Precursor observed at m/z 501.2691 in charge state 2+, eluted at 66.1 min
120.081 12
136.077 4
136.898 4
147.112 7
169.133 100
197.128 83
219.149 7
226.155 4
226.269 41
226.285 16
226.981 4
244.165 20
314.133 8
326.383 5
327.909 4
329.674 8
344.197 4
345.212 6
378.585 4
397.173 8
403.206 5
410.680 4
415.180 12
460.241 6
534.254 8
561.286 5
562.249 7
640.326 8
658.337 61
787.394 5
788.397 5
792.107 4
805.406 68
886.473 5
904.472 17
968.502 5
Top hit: PVFPTDTPK
Confidence in the match: 0.99
Calculated mass: 1000.5229 Da | Precursor error: +0.7 ppm | Explained intensity: 78% | Source protein: phosphoribosylglycinamide formyltransferase 1 (CHLRE_12g550700v5, A0A2K3D664) | Protein positions: 251-259 | Species: Chlamydomonas reinhardtii | Residues whose order the peaks leave open: none
Interpreted peaks: y1 +K = 147.112; y2 +P = 244.165; y3 +T = 345.212; y4 +D = 460.241; y5 +T = 561.286; y6 +P = 658.337; y6(2+) = 329.674; y7 +F = 805.406; y7(2+) = 403.206; y8 +V = 904.472; b2 +PV = 197.128; b3 +F = 344.197; y2-18 = 226.155; y6-18 = 640.326; y7-18 = 787.394; y8-18 = 886.473; a2 = 169.133; int(PTD) = 314.133; int(PTDT) = 415.180; immonium F = 120.081

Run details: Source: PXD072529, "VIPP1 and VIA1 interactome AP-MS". Organisms in this study: Synechocystis sp. PCC 6803 and Chlamydomonas reinhardtii. Conditions of this sample: extract: co-immunoprecipitation eluate, in-gel trypsin digest. Digestion of the proteins employed trypsin. Fragmentation type: HCD.